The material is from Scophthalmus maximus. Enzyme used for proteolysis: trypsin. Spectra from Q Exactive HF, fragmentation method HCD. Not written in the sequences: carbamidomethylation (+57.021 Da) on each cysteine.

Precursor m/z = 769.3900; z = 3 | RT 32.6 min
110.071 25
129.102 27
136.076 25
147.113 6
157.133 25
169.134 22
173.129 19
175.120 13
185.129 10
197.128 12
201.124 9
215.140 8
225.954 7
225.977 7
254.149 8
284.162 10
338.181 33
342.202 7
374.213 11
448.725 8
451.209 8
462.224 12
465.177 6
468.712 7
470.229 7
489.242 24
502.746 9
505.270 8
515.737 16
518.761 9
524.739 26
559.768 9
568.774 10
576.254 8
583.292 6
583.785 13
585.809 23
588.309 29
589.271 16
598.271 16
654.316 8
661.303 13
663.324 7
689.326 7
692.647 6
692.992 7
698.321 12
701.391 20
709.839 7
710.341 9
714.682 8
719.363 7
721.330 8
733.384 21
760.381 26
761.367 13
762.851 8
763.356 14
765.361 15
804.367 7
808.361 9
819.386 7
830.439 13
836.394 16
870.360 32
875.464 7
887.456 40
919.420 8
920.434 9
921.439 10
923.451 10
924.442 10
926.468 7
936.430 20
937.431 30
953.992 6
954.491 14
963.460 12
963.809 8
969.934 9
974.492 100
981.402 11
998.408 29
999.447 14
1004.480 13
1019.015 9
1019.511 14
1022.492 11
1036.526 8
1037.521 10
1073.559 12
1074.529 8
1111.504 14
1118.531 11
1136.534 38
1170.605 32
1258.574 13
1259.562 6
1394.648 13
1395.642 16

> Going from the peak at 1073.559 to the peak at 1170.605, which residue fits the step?
Observed difference: 97.046. Matching residue: proline (P). Residue mass: 97.053.

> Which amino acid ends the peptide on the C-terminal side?
R = arginine.

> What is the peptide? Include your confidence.
#1 TVPHDGGGSLTNPVSGELVDAQR	90%

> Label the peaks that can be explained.
110.07 imm H
173.13 a2
175.12 y1
201.12 b2
284.16 int PVS
342.20 int ELV
374.21 y3
470.23 int PVSGE
489.24 y4
502.75 b11-H2O 2+
559.77 b12-H2O 2+
568.77 b12 2+
585.81 y11 2+
588.31 y5
589.27 b6-H2O
701.39 y6
710.34 b15 2+
721.33 b8
808.36 b9
830.44 y7
887.46 y8
921.44 b10
974.49 y9
1004.48 b11-H2O
1022.49 b11
1073.56 y10
1118.53 b12-H2O
1136.53 b12
1170.61 y11

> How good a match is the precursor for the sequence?
The calculated value is m/z 769.3839, and the resulting error is +7.9 ppm.